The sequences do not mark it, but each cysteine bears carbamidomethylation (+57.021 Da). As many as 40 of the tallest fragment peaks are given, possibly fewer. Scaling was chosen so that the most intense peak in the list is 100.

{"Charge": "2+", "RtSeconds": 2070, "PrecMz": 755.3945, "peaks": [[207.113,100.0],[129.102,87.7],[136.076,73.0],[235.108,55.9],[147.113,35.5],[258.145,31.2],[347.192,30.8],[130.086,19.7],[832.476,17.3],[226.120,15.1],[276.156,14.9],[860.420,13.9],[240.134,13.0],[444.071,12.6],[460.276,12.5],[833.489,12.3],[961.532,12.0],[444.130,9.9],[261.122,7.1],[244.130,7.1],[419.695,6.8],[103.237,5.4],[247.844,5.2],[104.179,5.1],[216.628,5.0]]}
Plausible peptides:
  AYADKEGTTLLAEK, probability 99%
Mods: none
Theoretical neutral mass: 1508.7722 Da
Precursor mass error: +1.5 ppm
Intensity explained: 82%
Backbone bonds with an ion: 7 of 13
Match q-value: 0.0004
Interpreted peaks: {"a2": 207.113, "y1-H2O": 129.102, "imm(Y)": 136.076, "b2": 235.108, "y1": 147.113, "y2-H2O": 258.145, "y3": 347.192, "y1-NH3": 130.086, "y8": 832.476, "y2": 276.156, "y4": 460.276, "y9": 961.532, "DK internal": 244.130}

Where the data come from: The sample: material: cell pellet. Proteins were proteolysed with trypsin. For these measurements the instrument was Q Exactive.